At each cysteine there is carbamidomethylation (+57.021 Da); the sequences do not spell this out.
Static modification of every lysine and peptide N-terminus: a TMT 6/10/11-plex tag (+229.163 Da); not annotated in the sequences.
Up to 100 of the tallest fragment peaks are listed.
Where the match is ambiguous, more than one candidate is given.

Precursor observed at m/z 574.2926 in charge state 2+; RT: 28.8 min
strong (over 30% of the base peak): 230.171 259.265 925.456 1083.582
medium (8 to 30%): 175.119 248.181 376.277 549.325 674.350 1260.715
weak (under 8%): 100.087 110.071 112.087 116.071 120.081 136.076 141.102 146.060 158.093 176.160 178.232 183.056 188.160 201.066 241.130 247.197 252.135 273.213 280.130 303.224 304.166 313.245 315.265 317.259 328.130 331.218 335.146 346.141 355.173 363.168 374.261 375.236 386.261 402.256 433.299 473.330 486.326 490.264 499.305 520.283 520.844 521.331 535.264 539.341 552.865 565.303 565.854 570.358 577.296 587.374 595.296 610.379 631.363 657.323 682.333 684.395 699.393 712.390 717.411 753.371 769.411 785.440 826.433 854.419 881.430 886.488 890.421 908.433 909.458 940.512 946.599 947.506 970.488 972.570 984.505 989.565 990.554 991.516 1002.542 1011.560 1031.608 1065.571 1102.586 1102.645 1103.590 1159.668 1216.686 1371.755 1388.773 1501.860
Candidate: TAFYGGM[Oxidation]R - 85%
PTMs: oxidation on M7
Formula: C48[13C]4H79N12[15N]O14S
Precursor error: +1.0 ppm
Observed mass: 1146.571 Da
Termini: one end was not made by the enzyme
Order not fixed by the main ion series: none
Peaks accounted for: immonium R-NH3 = 112.087, immonium F = 120.081, immonium Y = 136.076, y1-NH3 = 158.093, y1 = 175.119, tag ion = 230.171, a1 = 303.224, b1 = 331.218, a2 = 374.261, b2 = 402.256, a3 = 521.331, y5-CH4SO = 535.264, b3 = 549.325, y6-CH4SO = 682.333, a4 = 684.395, b4 = 712.390, y7-CH4SO = 753.371, b5 = 769.411, b6 = 826.433

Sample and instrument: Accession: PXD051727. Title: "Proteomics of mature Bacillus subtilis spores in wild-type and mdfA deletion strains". The sample under study is from Bacillus subtilis PY79. Sample conditions: strain: PY79; material: mature spores; extract: high pH reversed-phase peptide fraction; fraction: 4. Protein digestion was performed with trypsin. What were the spectra measured on? Orbitrap Fusion.